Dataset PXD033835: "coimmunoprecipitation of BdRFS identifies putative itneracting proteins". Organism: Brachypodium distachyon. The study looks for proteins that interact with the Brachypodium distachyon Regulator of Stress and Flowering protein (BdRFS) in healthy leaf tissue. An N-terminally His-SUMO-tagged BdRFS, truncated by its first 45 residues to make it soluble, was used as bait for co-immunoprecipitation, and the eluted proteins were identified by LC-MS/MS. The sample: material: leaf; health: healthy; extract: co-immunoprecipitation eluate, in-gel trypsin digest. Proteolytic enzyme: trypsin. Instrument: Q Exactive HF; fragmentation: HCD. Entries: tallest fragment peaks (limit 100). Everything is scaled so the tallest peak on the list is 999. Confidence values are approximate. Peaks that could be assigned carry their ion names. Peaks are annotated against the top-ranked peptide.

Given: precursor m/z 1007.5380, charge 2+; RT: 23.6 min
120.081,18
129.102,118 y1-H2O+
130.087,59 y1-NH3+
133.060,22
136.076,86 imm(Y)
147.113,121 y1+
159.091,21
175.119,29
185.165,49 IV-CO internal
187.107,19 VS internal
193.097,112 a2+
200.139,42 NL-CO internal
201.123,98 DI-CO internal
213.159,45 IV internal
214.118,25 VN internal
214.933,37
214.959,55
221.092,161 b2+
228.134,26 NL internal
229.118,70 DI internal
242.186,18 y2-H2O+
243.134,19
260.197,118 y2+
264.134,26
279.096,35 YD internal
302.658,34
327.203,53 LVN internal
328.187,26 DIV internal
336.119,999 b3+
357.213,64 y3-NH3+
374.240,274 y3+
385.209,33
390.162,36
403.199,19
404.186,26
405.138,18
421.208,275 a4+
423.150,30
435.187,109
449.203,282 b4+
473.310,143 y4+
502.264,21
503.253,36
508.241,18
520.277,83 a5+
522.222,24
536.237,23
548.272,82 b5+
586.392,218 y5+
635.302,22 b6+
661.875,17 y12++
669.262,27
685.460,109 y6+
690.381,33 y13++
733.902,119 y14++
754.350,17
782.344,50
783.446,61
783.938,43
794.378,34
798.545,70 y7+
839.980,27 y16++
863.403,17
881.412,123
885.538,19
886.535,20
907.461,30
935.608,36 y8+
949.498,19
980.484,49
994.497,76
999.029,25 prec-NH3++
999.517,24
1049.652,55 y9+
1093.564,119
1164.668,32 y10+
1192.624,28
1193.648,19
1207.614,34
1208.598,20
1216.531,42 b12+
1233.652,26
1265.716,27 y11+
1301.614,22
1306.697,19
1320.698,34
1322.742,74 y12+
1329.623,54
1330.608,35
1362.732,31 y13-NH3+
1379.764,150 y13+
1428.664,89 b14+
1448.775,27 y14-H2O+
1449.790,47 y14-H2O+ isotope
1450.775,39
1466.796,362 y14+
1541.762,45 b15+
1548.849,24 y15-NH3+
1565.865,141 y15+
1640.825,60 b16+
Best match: GYDIVSGGTDNHLVLVNLK
Chance of being right: 99%
Modifications: none; Chemical formula: C89H144N24O29; Monoisotopic mass: 2013.0531 Da; Error: +4.1 ppm; Share of listed intensity explained: 76%; Bonds covered: 17 of 18; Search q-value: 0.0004; Protein: Serine hydroxymethyltransferase (LOC100843106, I1GNI8); Protein positions: 370-388; Protein's organism: Brachypodium distachyon; Neutral mass: 2013.061 Da